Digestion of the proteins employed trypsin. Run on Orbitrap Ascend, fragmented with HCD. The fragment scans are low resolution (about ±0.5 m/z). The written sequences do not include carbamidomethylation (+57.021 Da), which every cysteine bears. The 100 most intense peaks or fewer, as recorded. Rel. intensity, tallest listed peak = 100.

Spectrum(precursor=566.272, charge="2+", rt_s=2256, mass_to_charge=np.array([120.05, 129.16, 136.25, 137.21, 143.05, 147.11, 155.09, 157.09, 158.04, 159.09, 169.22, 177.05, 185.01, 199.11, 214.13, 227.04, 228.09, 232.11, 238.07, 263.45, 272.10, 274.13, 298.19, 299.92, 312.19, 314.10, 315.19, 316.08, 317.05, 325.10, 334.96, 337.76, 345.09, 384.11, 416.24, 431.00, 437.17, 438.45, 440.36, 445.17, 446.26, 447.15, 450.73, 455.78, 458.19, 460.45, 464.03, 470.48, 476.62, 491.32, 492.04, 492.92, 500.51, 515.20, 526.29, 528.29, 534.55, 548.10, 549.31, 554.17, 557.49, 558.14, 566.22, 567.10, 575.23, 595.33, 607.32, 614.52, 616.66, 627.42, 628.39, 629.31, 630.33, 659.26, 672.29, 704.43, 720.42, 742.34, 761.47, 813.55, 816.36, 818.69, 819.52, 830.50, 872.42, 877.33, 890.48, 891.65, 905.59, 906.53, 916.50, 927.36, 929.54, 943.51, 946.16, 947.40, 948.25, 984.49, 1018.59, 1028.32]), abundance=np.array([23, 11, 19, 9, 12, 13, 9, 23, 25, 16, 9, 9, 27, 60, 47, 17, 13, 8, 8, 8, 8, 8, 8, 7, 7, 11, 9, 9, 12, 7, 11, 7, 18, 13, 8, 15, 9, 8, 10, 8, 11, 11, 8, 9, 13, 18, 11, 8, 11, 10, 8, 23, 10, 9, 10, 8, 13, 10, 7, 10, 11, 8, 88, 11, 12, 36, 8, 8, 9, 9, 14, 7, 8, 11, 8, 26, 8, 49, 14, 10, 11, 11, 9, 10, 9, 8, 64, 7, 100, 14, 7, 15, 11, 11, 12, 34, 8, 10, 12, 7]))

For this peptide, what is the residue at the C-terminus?
Arginine (R)

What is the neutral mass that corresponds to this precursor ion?
In daltons, 1130.529, from (m/z − 1.00728) × 2.

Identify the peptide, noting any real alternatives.
FGNAFHLCR[Label:13C(6)15N(4)] (near certain, 99%)

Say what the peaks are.
742.34 (y5), 595.33 (y4), 947.40 (b8), 185.01 (y1), 492.92 (y8^2), 345.09 (y2), 927.36 (y7), 458.19 (y3), 557.49 (p-H2O^2), 984.49 (y8), 177.05 (a2), 298.19 (y4^2), 948.25 (b8+i), 337.76 (b6^2)